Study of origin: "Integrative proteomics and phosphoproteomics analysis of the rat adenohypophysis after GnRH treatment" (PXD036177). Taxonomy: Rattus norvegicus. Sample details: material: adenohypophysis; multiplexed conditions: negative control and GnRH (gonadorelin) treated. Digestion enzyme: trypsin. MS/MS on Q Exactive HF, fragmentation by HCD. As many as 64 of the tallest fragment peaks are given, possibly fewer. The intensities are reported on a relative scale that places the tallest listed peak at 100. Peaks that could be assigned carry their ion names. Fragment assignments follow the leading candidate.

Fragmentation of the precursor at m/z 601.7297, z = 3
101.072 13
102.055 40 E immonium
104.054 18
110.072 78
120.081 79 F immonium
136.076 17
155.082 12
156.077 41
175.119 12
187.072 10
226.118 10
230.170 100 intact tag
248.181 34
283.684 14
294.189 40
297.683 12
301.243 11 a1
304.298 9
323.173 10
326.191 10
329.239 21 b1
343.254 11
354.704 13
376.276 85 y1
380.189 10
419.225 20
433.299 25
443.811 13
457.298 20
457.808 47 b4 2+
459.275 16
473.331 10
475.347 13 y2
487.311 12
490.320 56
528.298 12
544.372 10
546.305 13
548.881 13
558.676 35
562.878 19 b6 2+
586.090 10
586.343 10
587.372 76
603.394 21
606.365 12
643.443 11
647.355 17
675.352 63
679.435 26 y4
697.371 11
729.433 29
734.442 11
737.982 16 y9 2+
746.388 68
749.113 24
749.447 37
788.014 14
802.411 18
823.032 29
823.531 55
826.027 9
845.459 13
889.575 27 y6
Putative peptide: [TMT6plex]-VVK[TMT6plex]EPLGFVK[TMT6plex]
Confidence: confident, 99%
Mods: a TMT 6/10/11-plex tag on the N-terminus, a TMT 6/10/11-plex tag on K3 and a TMT 6/10/11-plex tag on K10 | Chemical formula: C78[13C]12H150N15[15N]3O19 | Error: +1.9 ppm | Intensity explained: 29% | Bond coverage: 5 of 9 | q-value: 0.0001 | Protein match: Synaptophysin (Syp, P07825) | Protein positions: 15-24 | Neutral mass: 1802.167 Da | Order not shown by the fragments: V2-E4, P5-L6, G7-F8